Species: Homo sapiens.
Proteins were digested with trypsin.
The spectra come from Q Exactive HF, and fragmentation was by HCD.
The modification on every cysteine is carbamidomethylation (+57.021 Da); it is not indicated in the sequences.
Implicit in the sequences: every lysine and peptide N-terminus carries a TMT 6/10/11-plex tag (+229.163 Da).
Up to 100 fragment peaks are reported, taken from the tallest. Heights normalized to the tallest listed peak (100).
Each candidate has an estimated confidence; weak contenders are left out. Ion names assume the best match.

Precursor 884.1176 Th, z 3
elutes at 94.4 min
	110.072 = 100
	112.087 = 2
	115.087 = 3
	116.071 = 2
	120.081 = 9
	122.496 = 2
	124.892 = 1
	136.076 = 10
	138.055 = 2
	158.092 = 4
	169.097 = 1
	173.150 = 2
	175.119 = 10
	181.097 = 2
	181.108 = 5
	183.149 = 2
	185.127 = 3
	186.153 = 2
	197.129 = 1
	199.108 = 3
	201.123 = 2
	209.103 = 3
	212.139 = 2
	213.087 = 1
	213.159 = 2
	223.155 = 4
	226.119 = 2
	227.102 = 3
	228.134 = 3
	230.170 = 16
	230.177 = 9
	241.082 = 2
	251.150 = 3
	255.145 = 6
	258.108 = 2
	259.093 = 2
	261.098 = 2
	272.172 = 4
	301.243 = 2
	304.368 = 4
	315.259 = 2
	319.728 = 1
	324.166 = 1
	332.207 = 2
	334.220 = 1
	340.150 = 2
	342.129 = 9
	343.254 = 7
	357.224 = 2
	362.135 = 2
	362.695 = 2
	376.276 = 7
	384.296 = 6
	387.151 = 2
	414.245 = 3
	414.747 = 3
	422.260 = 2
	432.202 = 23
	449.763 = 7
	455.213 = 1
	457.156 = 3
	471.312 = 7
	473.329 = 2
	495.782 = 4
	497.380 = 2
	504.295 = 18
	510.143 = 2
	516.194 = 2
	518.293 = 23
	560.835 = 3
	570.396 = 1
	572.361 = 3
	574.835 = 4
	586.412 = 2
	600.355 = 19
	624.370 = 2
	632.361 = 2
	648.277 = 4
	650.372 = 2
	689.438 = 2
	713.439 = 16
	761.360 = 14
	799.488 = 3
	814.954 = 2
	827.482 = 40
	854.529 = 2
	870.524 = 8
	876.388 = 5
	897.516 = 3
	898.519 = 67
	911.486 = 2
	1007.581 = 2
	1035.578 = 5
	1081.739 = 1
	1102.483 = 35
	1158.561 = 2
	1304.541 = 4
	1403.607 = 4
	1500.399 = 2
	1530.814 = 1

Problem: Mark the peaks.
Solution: 175.119: y1 +R; 272.172: y2 +P; 432.202: y3 +C; 648.277: y5 +TD; 761.360: y6 +I; 876.388: y7 +D; 1102.483: y9 +PE; 1304.541: y11 +SD; 1403.607: y12 +V; 343.254: b1 +L; 471.312: b2 +Q; 600.355: b3 +E; 713.439: b4 +L; 827.482: b5 +N; 898.519: b6 +A; 1035.578: b7 +H; 518.293: b7++; 574.835: b8++ +I; 624.370: b9++ +V; 158.092: y1-NH3; 255.145: y2-NH3; 315.259: a1; 572.361: a3; 799.488: a5; 870.524: a6; 1007.581: a7; 181.108: AH-CO internal; 199.108: PE-CO internal; 209.103: AH internal; 213.087: DP internal; 213.159: IV internal; 223.155: HI-CO internal; 227.102: PE internal; 228.134: LN internal; 251.150: HI internal; 258.108: QE internal; 342.129: DPE internal; 455.213: PEDI internal; 457.156: DPED internal; 110.072: imm. H; 112.087: imm. R-NH3; 230.170: tag ion

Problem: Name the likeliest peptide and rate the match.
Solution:
* LQELNAHIVVSDPEDITDCPR - high, 99%

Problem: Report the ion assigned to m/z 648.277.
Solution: Assignment for m/z 648.277: y5, i.e. the last 5 residues (TDCPR), charge 1+.

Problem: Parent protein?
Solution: Serine/threonine-protein kinase N2 (PKN2, Q16513), residues 100 to 120.

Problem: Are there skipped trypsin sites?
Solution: No.

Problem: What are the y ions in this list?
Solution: y1, y2, y3, y5, y6, y7, y9, y11 and y12.